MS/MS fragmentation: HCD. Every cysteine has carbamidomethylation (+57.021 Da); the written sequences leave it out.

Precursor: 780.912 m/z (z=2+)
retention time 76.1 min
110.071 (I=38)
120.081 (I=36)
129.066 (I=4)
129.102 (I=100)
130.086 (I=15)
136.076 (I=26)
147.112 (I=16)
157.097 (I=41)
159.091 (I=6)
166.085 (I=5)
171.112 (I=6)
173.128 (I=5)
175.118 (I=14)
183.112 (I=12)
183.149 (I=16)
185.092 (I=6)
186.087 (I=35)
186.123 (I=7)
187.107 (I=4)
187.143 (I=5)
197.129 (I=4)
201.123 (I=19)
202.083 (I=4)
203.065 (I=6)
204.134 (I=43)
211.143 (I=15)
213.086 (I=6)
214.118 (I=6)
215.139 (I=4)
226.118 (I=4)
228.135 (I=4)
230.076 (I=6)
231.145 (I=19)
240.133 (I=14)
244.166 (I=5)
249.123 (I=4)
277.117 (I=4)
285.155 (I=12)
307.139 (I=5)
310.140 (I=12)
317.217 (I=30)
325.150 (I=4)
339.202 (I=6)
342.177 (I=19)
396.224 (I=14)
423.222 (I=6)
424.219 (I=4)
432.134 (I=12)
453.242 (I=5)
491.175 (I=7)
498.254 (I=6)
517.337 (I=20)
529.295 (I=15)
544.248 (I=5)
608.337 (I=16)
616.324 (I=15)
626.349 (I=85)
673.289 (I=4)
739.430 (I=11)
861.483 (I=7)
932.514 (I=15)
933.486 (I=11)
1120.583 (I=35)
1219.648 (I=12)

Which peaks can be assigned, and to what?
147.11 y1 +K; 204.13 y2 +G; 317.22 y3 +L; 517.34 y5 +SI; 861.48 y8 +CAI; 932.51 y9 +A; 1120.58 y11 +GM; 1219.65 y12 +V; 157.10 b2 +GV; 214.12 b3 +G; 342.18 b4 +Q; 130.09 y1-NH3; 187.11 y2-NH3; 325.15 b4-NH3; 424.22 b5-NH3; 129.10 a2; 186.12 a3; 285.16 VGQ internal

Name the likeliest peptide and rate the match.
GVGQVGMACAISILGK
ID confidence: 0.99
Other candidates: none in contention

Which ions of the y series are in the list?
y1, y2, y3, y5, y8, y9, y11 and y12.

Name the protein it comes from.
L-lactate dehydrogenase B chain (LDHB, P07195), residues 28 to 43.

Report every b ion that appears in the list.
b2, b3 and b4.

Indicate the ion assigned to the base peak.
The peak at m/z 129.102 is assigned to a2, which represents the first 2 residues (GV), charge 1+, minus CO.